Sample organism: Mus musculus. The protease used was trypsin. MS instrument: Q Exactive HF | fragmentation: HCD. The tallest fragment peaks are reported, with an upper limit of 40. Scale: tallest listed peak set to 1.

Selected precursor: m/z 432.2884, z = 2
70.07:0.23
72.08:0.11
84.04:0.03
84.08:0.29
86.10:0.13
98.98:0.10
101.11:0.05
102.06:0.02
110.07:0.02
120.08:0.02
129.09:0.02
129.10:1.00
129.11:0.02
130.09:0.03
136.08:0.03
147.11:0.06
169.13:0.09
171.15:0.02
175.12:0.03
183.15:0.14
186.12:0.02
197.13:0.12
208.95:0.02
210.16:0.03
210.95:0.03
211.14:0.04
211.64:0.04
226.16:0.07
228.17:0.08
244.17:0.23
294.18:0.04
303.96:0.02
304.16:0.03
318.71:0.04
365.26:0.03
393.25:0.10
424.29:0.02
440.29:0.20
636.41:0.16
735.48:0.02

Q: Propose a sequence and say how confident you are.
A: KVPVPVPK
Est. probability: 99%
Other candidates: none in contention

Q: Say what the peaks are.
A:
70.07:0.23 [imm P]
72.08:0.11 [imm V]
84.04:0.03 [n/a]
84.08:0.29 [imm K-NH3]
86.10:0.13 [n/a]
98.98:0.10 [n/a]
101.11:0.05 [a1]
102.06:0.02 [n/a]
110.07:0.02 [n/a]
120.08:0.02 [n/a]
129.09:0.02 [n/a]
129.10:1.00 [y1-H2O]
129.11:0.02 [n/a]
130.09:0.03 [y1-NH3]
136.08:0.03 [n/a]
147.11:0.06 [y1]
169.13:0.09 [n/a]
171.15:0.02 [n/a]
175.12:0.03 [n/a]
183.15:0.14 [n/a]
186.12:0.02 [n/a]
197.13:0.12 [n/a]
208.95:0.02 [n/a]
210.16:0.03 [b2-H2O]
210.95:0.03 [n/a]
211.14:0.04 [b2-NH3]
211.64:0.04 [n/a]
226.16:0.07 [y2-H2O]
228.17:0.08 [b2]
244.17:0.23 [y2]
294.18:0.04 [internal PVP]
303.96:0.02 [n/a]
304.16:0.03 [n/a]
318.71:0.04 [y6^2]
365.26:0.03 [n/a]
393.25:0.10 [internal VPVP]
424.29:0.02 [b4]
440.29:0.20 [y4]
636.41:0.16 [y6]
735.48:0.02 [y7]